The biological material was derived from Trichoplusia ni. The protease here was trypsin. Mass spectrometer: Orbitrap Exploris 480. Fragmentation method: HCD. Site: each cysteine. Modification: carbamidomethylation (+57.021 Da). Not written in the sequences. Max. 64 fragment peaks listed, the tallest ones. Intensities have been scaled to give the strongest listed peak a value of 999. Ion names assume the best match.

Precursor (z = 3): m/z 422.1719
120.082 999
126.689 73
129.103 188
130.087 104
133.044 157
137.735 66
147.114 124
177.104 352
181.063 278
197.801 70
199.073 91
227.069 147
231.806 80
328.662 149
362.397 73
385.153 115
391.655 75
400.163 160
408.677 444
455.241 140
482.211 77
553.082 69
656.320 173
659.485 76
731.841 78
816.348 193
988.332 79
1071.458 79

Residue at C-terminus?
K (lysine).

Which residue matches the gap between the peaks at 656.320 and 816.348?
The residue matching the gap of 160.028 is cysteine (C) with carbamidomethylation, residue mass 160.031.

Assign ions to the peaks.
120.08 = imm F | 129.10 = y1-H2O | 130.09 = y1-NH3 | 133.04 = imm C(cam) | 147.11 = y1 | 227.07 = b2-H2O | 328.66 = y6(2+) | 400.16 = y7-NH3(2+) | 408.68 = y7(2+) | 455.24 = y4 | 482.21 = y8(2+) | 656.32 = y6 | 816.35 = y7

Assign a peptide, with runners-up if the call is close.
EDGFCSNHGNK
Chance of being right: 99%

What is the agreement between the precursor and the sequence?
theoretical_mz=422.1719; error=0.0 ppm.

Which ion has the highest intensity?
That peak, m/z 120.082, is imm F: the immonium ion of phenylalanine.

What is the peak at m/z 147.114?
m/z 147.114 represents y1, namely the last residue (K), charge 1+.